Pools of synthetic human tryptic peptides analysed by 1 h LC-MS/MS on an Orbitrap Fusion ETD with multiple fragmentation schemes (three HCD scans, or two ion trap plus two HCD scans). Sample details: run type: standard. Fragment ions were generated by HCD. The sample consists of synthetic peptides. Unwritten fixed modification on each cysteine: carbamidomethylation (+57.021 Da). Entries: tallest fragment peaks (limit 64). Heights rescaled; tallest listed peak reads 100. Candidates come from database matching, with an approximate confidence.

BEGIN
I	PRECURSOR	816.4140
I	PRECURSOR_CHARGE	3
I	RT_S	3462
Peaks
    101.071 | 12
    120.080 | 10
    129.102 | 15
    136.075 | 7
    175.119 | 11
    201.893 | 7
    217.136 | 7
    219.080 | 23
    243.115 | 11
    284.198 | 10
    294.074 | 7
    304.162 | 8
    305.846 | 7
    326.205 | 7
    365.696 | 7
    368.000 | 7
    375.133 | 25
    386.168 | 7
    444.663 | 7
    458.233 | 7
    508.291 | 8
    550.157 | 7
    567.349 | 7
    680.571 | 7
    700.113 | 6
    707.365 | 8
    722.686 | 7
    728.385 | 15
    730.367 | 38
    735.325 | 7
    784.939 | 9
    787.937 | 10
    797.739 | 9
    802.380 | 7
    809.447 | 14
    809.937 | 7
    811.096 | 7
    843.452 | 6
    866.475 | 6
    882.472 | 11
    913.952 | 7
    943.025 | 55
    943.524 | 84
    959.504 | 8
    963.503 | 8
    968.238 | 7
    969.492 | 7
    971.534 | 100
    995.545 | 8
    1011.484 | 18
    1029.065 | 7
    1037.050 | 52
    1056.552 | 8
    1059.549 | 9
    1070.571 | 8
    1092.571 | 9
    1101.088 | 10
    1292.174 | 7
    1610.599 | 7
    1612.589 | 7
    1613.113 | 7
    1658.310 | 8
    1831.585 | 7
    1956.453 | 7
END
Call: DMQMGPGLFLRMQLVPSIEER (0.90)
Bonds covered: 9 of 20; Precursor neutral mass: 2446.220 Da
Peak identities:
y1 175.12
y2 304.16
y6 730.37
y6^2 365.70
y9 1070.57
y13^2 809.45
y16^2 943.03
y17^2 971.53
y18^2 1037.05
y19^2 1101.09
b3 375.13
y19-17^2 1092.57
a2 219.08
immonium Q 101.07
immonium F 120.08
y16^2 iso1 943.52